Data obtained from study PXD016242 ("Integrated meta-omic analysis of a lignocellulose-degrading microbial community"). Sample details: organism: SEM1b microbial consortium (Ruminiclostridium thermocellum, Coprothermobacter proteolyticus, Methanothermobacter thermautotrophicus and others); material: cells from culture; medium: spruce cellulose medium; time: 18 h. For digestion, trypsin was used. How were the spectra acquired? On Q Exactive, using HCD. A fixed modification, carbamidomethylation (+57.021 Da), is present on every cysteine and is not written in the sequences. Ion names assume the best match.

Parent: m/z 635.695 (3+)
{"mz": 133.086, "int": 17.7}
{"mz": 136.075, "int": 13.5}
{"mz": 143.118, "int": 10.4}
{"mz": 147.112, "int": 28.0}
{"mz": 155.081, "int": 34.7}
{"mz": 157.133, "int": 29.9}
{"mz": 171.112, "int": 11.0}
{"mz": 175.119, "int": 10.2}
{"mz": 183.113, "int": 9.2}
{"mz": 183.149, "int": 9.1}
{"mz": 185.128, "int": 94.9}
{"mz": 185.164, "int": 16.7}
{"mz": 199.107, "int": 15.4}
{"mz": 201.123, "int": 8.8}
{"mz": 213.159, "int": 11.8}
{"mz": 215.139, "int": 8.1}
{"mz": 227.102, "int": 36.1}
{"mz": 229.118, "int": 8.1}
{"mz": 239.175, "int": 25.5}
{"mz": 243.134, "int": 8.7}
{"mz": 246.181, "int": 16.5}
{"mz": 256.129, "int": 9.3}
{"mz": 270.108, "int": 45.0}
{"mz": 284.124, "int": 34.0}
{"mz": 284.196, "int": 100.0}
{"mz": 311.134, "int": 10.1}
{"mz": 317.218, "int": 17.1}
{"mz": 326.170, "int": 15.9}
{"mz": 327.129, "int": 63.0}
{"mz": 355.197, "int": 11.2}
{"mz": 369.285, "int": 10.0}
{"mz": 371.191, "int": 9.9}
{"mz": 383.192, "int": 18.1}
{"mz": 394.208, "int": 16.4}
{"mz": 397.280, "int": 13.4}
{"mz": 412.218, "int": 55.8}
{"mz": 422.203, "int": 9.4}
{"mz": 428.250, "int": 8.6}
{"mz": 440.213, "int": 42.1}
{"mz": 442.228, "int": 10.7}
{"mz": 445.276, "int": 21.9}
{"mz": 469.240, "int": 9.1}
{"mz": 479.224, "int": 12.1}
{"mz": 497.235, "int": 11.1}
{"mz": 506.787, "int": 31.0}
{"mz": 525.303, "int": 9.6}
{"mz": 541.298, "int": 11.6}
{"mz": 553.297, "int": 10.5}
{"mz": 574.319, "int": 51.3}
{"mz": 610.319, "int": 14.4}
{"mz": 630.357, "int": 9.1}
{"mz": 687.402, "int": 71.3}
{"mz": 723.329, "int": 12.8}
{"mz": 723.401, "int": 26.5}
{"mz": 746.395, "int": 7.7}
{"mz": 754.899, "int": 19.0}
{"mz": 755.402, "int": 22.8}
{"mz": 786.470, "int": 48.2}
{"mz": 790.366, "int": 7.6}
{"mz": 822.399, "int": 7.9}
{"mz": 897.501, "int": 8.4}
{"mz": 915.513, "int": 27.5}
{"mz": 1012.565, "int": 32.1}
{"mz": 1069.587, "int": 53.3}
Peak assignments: b3 (284.196); b2 (185.128); y6 (687.402); internal PGDG (327.129); y10 (1069.587); y5 (574.319); y7 (786.470); internal PGD (270.108); internal PGDGI (440.213); internal PE (227.102); internal PG (155.081); internal GPE (284.124); y9 (1012.565); y9++ (506.787); a2 (157.133); y1 (147.112); y8 (915.513); b8 (723.401); y15++ isotope (755.402); y4 (445.276); y15++ (754.899); internal LPGD (383.192); y3 (317.218); internal VL-CO (185.164); y2 (246.181); internal PEV (326.170); internal PE-CO (199.107); b4 (397.280); internal VL (213.159); y16+++ (541.298); internal PGDGIG (497.235); internal AV (171.112); internal IEQA (442.228); internal AV-CO (143.118); a4 (369.285); internal IEQ (371.191); internal EV-CO (201.123); internal IE (243.134); y4-NH3 (428.250); y8-H2O (897.501); internal IE-CO (215.139); internal EV (229.118)
First choice: IAVLPGDGIGPEVIEQAVK
How sure: 99%
Mods: none
Molecular formula: C86H145N21O27
Monoisotopic mass: 1904.0619 Da
Share of listed intensity explained: 80%
Cleavages seen: 14 of 18
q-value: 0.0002
Protein match: 3-isopropylmalate dehydrogenase (leuB, A3DHI2)
Taxon: Acetivibrio thermocellus
Residues the ladder does not order: I1-A2, P5-G8